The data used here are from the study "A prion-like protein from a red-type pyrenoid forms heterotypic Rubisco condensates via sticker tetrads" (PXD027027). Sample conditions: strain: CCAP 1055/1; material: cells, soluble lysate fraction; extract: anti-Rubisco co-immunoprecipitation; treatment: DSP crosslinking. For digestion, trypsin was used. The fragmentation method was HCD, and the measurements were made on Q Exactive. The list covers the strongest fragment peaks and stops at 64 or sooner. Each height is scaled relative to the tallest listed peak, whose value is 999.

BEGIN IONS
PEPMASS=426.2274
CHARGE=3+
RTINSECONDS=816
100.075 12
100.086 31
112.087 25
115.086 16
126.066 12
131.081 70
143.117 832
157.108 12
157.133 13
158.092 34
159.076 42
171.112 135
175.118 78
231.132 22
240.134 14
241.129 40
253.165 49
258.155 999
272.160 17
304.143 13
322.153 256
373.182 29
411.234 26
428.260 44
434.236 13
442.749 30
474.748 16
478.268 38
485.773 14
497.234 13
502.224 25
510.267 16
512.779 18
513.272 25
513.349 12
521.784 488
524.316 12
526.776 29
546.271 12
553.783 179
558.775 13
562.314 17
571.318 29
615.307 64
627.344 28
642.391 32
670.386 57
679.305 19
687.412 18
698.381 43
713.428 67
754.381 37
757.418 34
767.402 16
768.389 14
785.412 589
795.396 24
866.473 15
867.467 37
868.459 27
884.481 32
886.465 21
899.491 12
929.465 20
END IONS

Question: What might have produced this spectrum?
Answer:
- AVSALRLEDM(+15.99)R (confidence 0.99)

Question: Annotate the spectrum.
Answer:
112.09  immonium R-NH3
143.12  a2+
157.11  y1-H2O+
158.09  y1-NH3+
171.11  b2+
175.12  y1+
240.13  b3-H2O+
258.16  y2-CH4SO+
272.16  internal-SAL
304.14  y2-H2O+
322.15  y2+
373.18  y3-CH4SO+
428.26  internal-SALR
442.75  y7-CH4SO++
474.75  y7++
478.27  y8-CH4SO++
502.22  y4-CH4SO+
510.27  y8++
521.78  y9-CH4SO++
553.78  y9++
615.31  y5-CH4SO+
679.31  y5+

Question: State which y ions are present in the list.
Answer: y1, y2, y5, y7, y8 and y9.

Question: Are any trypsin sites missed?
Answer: The enzyme failed to cut after R6, giving a count of 1.

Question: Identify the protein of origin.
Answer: Ribulose bisphosphate carboxylase large chain (rbcL, Q9TK52), residues 133 to 143.